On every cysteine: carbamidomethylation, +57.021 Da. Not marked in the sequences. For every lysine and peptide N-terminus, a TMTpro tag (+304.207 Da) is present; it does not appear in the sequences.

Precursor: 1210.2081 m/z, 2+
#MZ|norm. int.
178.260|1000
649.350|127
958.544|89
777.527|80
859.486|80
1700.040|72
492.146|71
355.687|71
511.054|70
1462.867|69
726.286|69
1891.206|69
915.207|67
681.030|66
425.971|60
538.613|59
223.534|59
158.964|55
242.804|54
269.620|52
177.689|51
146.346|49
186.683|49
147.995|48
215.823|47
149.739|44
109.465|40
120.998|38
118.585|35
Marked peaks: 777.527 is y4; 649.350 is b3; 859.486 is b5; 958.544 is b6
Likeliest peptide: TENPLVLIDEVDKIGR, probability 90%
PTMs: only the fixed ones; Monoisotopic mass: 2418.3979 Da; Mass error: +1.5 ppm; Matched intensity: 14%; Bonds covered: 4 of 15; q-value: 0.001; Protein match: Lon protease homolog, mitochondrial (Lonp1, Q8CGK3); Residues: 571-586; Residues the ladder does not order: T1-N3, P4-L5, L7-D12, K13-R16

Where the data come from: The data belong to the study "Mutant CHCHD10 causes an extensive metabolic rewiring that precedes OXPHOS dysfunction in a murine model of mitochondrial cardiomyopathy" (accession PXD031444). Sample source (organism): Mus musculus. Conditions of this sample: material: heart. enzyme=trypsin. The fragmentation method was HCD, and the measurements were made on Orbitrap Fusion Lumos.